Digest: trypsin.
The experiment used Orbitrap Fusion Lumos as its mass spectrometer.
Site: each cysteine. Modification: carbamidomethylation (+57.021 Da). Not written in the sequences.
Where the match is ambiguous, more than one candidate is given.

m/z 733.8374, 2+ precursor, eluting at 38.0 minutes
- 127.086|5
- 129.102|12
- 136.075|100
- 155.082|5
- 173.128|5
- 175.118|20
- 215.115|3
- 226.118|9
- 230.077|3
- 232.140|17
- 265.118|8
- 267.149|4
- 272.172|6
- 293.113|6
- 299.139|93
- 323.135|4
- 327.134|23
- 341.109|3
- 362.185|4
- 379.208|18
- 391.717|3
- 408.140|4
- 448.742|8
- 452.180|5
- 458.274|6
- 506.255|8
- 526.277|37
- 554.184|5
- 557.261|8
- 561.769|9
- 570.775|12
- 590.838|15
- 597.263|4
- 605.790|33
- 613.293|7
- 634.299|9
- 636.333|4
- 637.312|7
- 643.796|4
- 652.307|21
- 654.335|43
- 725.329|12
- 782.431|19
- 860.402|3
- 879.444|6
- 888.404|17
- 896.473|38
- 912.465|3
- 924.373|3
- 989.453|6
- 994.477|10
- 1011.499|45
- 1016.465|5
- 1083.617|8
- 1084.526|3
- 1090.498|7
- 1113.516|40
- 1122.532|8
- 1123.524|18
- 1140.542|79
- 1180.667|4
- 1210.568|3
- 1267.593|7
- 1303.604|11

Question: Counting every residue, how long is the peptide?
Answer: 11 residues long.

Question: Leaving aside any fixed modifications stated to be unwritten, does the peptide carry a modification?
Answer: No reportable modification.

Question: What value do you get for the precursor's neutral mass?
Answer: The m/z less the proton mass (1.00728), all multiplied by 2, is 1465.660 Da.

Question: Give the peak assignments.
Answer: 175.118 y(1), 232.140 y(2), 379.208 y(3), 526.277 y(4), 654.335 y(5), 782.431 y(6), 391.717 y(6)(2+), 896.473 y(7), 448.742 y(7)(2+), 1011.499 y(8), 506.255 y(8)(2+), 1140.542 y(9), 570.775 y(9)(2+), 1303.604 y(10), 652.307 y(10)(2+), 327.134 b(2), 215.115 y(2)-NH3, 362.185 y(3)-NH3, 637.312 y(5)-NH3, 879.444 y(7)-NH3, 994.477 y(8)-NH3, 1122.532 y(9)-H2O, 1123.524 y(9)-NH3, 561.769 y(9)-H2O(2+), 643.796 y(10)-NH3(2+), 924.373 b(7)-NH3, 299.139 a(2), 725.329 p-NH3(2+), 230.077 internal DN, 265.118 internal YE-CO, 293.113 internal YE, 408.140 internal YED, 136.075 Imm-Y

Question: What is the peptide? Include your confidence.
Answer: YYEDNKQFFGR 0.99
Probable co-eluting peptide: SLGPPQGEEDSVPR, charge 2, m/z 734.36; its peaks: 272.172 y(2), 458.274 y(4), 888.404 y(8), 1016.465 y(9), 1113.516 y(10), 1210.568 y(11), 1267.593 y(12)